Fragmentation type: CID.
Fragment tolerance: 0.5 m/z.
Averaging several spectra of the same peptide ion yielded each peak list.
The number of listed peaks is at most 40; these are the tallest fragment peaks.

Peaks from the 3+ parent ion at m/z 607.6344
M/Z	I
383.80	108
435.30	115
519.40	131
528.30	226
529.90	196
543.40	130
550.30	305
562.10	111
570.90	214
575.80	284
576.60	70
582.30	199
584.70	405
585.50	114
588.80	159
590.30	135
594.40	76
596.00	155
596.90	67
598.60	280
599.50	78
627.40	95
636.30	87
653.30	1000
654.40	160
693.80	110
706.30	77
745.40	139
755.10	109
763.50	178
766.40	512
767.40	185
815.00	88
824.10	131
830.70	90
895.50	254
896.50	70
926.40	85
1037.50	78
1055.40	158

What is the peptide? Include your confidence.
EKGTLAYYEICDFLR
Conf.: confident, 99%

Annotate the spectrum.
y6(2+) = 383.80; y3 = 435.30; b9-H2O(2+) = 519.40; b9(2+) = 528.30; y8(2+) = 529.90; y4 = 550.30; b10-H2O(2+) = 575.80; b6-H2O = 582.30; b10(2+) = 584.70; b11-H2O(2+) = 627.40; b11(2+) or y5-NH3 = 636.30; y5 = 653.30; y5 M+1 = 654.40; b12(2+) = 693.80; b7 = 763.50; y6 = 766.40; b14-H2O(2+) = 815.00; b14(2+) = 824.10; y7 = 895.50; y7 M+1 = 896.50; b8 = 926.40; b9-H2O = 1037.50; b9 = 1055.40